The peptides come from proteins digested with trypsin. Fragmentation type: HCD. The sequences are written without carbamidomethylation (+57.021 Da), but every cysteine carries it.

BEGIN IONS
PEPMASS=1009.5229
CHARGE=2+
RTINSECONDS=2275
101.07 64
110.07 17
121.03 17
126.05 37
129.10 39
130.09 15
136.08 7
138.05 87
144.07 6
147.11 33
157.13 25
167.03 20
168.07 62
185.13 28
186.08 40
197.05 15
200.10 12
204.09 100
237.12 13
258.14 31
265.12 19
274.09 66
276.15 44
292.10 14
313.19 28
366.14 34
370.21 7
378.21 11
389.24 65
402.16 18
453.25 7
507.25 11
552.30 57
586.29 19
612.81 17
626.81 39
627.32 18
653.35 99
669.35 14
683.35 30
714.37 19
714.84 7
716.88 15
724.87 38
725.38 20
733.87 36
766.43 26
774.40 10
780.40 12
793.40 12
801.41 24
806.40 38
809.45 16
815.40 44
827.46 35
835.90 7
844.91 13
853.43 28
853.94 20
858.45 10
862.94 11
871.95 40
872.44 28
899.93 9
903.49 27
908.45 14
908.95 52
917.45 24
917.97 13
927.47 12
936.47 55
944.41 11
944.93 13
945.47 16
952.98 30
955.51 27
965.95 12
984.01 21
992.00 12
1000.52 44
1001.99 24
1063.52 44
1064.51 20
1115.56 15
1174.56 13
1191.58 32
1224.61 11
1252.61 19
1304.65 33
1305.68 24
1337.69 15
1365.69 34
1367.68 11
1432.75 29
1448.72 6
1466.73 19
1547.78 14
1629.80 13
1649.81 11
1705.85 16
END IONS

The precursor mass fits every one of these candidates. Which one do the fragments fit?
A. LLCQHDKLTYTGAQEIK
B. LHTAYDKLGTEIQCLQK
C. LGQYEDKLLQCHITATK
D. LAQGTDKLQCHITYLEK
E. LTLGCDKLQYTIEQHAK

Best fit: D
For the b and y ions, the match counts are 6 for A, 6 for B, 3 for C, 36 for D and 3 for E.

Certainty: firm
Fragment matches:
* 147.11 = y1
* 276.15 = y2
* 389.24 = y3
* 552.30 = y4
* 653.35 = y5
* 766.43 = y6
* 903.49 = y7
* 1063.52 = y8
* 1191.58 = y9
* 1304.65 = y10
* 1432.75 = y11
* 716.88 = y11++
* 1547.78 = y12
* 774.40 = y12++
* 1705.85 = y14
* 853.43 = y14++
* 917.45 = y15++
* 952.98 = y16++
* 185.13 = b2
* 313.19 = b3
* 370.21 = b4
* 586.29 = b6
* 714.37 = b7
* 827.46 = b8
* 955.51 = b9
* 1115.56 = b10
* 1252.61 = b11
* 626.81 = b11++
* 1365.69 = b12
* 683.35 = b12++
* 1466.73 = b13
* 733.87 = b13++
* 1629.80 = b14
* 815.40 = b14++
* 871.95 = b15++
* 936.47 = b16++
* 129.10 = y1-H2O
* 130.09 = y1-NH3
* 258.14 = y2-H2O
* 1174.56 = y9-NH3
* 844.91 = y14-NH3++
* 908.45 = y15-H2O++
* 908.95 = y15-NH3++
* 453.25 = b5-H2O
* 809.45 = b8-H2O
* 1448.72 = b13-H2O
* 724.87 = b13-H2O++
* 806.40 = b14-H2O++
* 862.94 = b15-H2O++
* 927.47 = b16-H2O++
* 157.13 = a2
* 1224.61 = a11
* 1337.69 = a12
* 1000.52 = parent-H2O++
* 200.10 = AQ internal
* 237.12 = TY-CO internal
* 265.12 = TY internal
* 402.16 = QGTD internal
* 507.25 = TYLE internal
* 101.07 = immonium Q
* 110.07 = immonium H
* 136.08 = immonium Y